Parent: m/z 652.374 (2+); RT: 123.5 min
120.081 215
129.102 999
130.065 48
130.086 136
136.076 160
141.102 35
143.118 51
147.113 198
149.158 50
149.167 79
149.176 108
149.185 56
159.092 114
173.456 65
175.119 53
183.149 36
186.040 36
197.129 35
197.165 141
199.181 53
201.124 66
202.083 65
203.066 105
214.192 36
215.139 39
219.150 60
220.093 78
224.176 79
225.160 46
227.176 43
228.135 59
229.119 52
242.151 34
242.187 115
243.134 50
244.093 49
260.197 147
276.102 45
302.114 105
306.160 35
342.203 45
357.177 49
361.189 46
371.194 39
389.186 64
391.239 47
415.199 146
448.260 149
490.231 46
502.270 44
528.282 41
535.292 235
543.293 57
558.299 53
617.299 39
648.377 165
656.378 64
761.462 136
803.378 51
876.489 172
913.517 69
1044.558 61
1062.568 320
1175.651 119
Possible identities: {"KLWDILSGMLK": "99%"}
Molecular formula: C61H102N14O15S; Monoisotopic mass: 1302.7370 Da; Share of listed intensity explained: 61%; Bonds covered: 10 of 10; Species: Fusobacterium nucleatum; Order taken from the database: none
Peak annotations: {"y1-H2O": 129.102, "y1-NH3": 130.086, "y1": 147.113, "imm W": 159.092, "a2": 214.192, "b2-H2O": 224.176, "b2-NH3": 225.160, "b2": 242.187, "y2": 260.197, "int. SGM": 276.102, "int. DIL": 342.203, "int. LSGM": 389.186, "y3": 391.239, "int. LWD": 415.199, "y4": 448.260, "int. LWDI": 528.282, "y5": 535.292, "b4": 543.293, "y6": 648.377, "b5": 656.378, "y7": 761.462, "y8": 876.489, "b8": 913.517, "b9": 1044.558, "y9": 1062.568, "y10": 1175.651}

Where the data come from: Organism of origin: Fusobacterium nucleatum subsp. nucleatum ATCC 23726. Recorded for this sample: strain: ATCC 23726; material: cells; genome: NZ_CP028109.1. The protease used was trypsin. Spectra from Orbitrap Fusion, fragmentation method HCD.